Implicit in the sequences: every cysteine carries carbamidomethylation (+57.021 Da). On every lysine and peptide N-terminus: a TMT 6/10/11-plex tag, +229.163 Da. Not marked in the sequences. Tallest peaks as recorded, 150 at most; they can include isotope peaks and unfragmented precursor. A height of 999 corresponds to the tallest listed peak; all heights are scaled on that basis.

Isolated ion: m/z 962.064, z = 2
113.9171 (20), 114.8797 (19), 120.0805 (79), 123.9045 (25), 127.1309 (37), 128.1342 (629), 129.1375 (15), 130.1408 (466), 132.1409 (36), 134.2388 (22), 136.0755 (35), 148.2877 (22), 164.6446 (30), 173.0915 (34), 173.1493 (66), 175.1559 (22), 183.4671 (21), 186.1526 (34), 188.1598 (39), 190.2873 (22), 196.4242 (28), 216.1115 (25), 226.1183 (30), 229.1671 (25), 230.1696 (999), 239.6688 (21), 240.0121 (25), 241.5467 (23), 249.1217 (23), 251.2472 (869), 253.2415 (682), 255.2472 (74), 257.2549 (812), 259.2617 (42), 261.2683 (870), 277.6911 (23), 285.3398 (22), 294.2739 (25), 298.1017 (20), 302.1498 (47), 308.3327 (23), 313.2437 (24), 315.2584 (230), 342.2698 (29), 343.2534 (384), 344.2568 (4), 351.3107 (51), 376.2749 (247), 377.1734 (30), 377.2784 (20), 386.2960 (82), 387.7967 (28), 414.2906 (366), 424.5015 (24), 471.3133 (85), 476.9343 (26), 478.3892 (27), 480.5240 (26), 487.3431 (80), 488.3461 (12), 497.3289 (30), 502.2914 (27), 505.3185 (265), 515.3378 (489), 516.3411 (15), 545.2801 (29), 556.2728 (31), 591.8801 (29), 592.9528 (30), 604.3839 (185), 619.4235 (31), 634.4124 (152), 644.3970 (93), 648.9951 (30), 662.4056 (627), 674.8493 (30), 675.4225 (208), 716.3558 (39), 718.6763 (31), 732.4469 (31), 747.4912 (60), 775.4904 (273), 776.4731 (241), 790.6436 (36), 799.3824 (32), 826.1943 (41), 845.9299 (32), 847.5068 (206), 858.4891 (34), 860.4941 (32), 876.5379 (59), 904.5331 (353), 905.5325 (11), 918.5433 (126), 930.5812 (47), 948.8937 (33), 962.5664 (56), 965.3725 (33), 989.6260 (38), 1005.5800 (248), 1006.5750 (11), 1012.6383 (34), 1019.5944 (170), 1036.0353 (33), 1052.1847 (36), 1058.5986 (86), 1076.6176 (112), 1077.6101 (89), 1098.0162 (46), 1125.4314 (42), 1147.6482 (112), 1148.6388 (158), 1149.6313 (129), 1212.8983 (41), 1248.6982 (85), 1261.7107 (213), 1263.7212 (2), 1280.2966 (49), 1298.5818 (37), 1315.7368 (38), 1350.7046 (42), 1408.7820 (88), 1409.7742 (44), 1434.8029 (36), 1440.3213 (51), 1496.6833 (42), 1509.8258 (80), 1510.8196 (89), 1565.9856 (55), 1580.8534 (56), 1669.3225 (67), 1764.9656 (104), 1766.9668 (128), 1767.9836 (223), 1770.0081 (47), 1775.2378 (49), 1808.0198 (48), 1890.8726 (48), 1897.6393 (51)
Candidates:
* LATFIETAATAVEK	secure
PTMs: only the fixed ones; Monoisotopic mass: 1922.1130 Da; Explained intensity: 56%; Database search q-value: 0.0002; Protein match: 4a-hydroxytetrahydrobiopterin dehydratase (MGAL_10B048599, A0A8B6FVC2); Position in protein: 634-647; Taxon: Mytilus galloprovincialis; Precursor neutral mass: 1922.113 Da; Order not shown by the fragments: none
Assignments: 120.08 Imm-F, 127.13 reporter ion, 128.13 reporter ion, 129.14 reporter ion, 130.14 reporter ion, 173.09 int(AT), 230.17 whole tag, 249.12 int(TF), 315.26 a1, 343.25 b1, 344.26 b1 M+1, 376.27 y1, 377.28 y1 M+1, 386.30 a2, 414.29 b2, 487.34 a3, 488.35 a3 M+1, 497.33 b3-18, 505.32 y2, 515.34 b3, 516.34 b3 M+1, 604.38 y3, 634.41 a4, 644.40 b4-18, 662.41 b4, 675.42 y4, 747.49 a5, 775.49 b5, 776.47 y5, 847.51 y6, 876.54 a6, 904.53 b6, 905.53 b6 M+1, 918.54 y7, 1005.58 b7, 1006.58 b7 M+1, 1019.59 y8, 1058.60 b8-18, 1076.62 b8, 1147.65 b9, 1148.64 y9, 1248.70 b10, 1261.71 y10, 1408.78 y11, 1409.77 y11 M+1, 1509.83 y12, 1510.82 y12 M+1

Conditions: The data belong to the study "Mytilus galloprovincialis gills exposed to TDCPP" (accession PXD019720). Sample source (organism): Mytilus galloprovincialis. Recorded for this sample: run type: fraction series; material: gills; mixed conditions: control, solvent control (acetone) and TDCPP 10 µg/L at 7 and 28 days; extract: high pH reversed-phase peptide fraction; fraction: fraction 7. The protease here was trypsin. Instrument = LTQ Orbitrap Elite.